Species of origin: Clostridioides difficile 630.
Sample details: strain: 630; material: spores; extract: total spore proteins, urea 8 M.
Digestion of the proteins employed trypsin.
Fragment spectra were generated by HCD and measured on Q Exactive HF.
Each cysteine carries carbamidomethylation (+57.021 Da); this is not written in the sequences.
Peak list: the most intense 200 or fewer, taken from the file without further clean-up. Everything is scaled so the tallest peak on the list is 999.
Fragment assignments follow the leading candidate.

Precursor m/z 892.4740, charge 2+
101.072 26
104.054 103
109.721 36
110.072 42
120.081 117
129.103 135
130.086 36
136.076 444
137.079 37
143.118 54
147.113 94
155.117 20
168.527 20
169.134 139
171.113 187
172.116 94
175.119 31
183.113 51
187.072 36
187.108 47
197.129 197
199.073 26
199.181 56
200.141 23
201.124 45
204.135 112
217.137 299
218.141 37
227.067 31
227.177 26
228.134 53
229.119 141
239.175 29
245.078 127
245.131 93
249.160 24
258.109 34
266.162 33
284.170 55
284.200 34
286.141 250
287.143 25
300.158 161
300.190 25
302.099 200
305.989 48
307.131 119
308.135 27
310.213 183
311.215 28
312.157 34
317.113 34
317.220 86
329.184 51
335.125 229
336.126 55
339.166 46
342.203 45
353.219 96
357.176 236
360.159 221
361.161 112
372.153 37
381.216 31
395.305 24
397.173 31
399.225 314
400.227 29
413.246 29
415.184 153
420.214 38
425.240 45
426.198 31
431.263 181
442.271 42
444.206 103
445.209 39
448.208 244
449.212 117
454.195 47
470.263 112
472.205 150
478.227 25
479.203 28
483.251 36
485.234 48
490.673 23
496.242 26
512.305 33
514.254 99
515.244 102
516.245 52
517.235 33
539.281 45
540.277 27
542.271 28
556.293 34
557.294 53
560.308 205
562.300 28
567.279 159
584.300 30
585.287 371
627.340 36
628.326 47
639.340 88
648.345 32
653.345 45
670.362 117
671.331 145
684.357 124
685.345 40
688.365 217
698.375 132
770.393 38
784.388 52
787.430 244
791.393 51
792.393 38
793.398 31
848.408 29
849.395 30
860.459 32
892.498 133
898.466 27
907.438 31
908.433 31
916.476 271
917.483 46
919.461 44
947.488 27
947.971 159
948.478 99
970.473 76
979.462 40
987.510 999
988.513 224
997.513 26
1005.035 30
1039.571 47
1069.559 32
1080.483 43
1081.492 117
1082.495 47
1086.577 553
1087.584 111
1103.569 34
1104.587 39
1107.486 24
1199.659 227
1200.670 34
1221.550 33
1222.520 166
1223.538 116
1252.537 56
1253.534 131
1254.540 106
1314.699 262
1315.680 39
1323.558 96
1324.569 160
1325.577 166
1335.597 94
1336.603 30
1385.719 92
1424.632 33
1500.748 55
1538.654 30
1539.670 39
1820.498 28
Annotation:
mz,ion
101.072,Imm-Q
129.103,y1-H2O
130.086,y1-NH3
143.118,a2
147.113,y1
171.113,b2
187.072,internal DA
187.108,y2-NH3
200.141,internal VQ-CO
201.124,internal LD-CO
204.135,y2
228.134,internal VQ
229.119,internal LD
258.109,internal QE
284.200,b3
286.141,internal GLD
287.143,internal GLD iso1
300.158,internal LDA
300.190,y3-NH3
302.099,internal DAD
317.220,y3
339.166,internal EVQ-H2O
357.176,internal EVQ
372.153,internal QEN
381.216,b4-H2O
399.225,b4
400.227,b4 iso1
415.184,internal LDAD
431.263,y4
470.263,b5
485.234,internal QENL
557.294,a6
560.308,y5
567.279,b6-H2O
585.287,b6
670.362,y6-H2O
671.331,y6-NH3
684.357,y13-H2O++
688.365,y6
698.375,b7
770.393,y7-NH3
787.430,y7
898.466,y8-H2O
916.476,y8
917.483,y8 iso1
970.473,y9-NH3
987.510,y9
988.513,y9 iso1
997.513,b10
1069.559,y10-NH3
1086.577,y10
1087.584,y10 iso1
1199.659,y11
1200.670,y11 iso1
1314.699,y12
1385.719,y13
1500.748,y14
What it could be:
* LGLDADLVAEVQENLGK (99%)
Mods: none
Calculated mass: 1782.9363 Da
Share of listed intensity explained: 50%
Backbone bonds with an ion: 15 of 16
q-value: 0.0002
Source protein: Tetratricopeptide repeat protein (CD630_07140, Q189R1)
Location: 213-229
Organism: Clostridioides difficile
Observed mass: 1782.933 Da
Order taken from the database: L1-G2